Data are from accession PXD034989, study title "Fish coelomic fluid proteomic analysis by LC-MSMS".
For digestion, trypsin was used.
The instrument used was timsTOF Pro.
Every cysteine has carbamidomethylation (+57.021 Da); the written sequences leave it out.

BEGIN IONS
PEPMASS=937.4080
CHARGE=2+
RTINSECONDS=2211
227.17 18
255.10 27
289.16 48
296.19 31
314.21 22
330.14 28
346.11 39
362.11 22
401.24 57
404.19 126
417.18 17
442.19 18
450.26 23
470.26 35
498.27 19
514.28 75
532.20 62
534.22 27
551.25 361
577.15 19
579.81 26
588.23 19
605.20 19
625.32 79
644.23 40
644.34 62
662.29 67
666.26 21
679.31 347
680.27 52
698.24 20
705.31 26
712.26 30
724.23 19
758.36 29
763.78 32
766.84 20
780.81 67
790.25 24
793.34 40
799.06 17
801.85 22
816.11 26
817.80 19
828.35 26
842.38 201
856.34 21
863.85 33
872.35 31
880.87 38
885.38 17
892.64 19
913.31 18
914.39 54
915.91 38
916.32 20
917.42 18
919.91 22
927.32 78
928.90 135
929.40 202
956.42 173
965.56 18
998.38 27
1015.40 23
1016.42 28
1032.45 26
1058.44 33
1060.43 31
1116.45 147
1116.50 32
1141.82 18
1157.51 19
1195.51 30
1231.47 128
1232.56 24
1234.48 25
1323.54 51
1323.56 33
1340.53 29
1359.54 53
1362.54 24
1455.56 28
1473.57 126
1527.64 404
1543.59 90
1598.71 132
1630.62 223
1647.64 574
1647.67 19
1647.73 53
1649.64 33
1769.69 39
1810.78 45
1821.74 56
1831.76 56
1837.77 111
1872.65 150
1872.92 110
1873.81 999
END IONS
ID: LISSNQDCNYQFDNR (confident, 99%)
Modified residues: only the fixed ones
Calculated monoisotopic mass: 1872.8061 Da
Mass error: -2.5 ppm
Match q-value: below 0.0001
Protein: Apolipoprotein B (APOB, A0A673Z788)
Peak identities:
* 227.17 = b2
* 289.16 = y2
* 296.19 = b3-H2O
* 314.21 = b3
* 401.24 = b4
* 404.19 = y3
* 551.25 = y4
* 625.32 = b6-H2O
* 662.29 = y5-NH3
* 679.31 = y5
* 680.27 = y10++
* 758.36 = b7
* 780.81 = y12++
* 842.38 = y6
* 872.35 = y14-NH3++
* 880.87 = y14++
* 928.90 = precursor-NH3++
* 929.40 = precursor-NH3++ 13C
* 956.42 = y7
* 1015.40 = b9-NH3
* 1032.45 = b9
* 1116.45 = y8
* 1195.51 = b10
* 1231.47 = y9
* 1323.56 = b11
* 1359.54 = y10
* 1455.56 = y11-H2O
* 1473.57 = y11
* 1543.59 = y12-NH3
* 1630.62 = y13-NH3
* 1647.64 = y13
* 1873.81 = precursor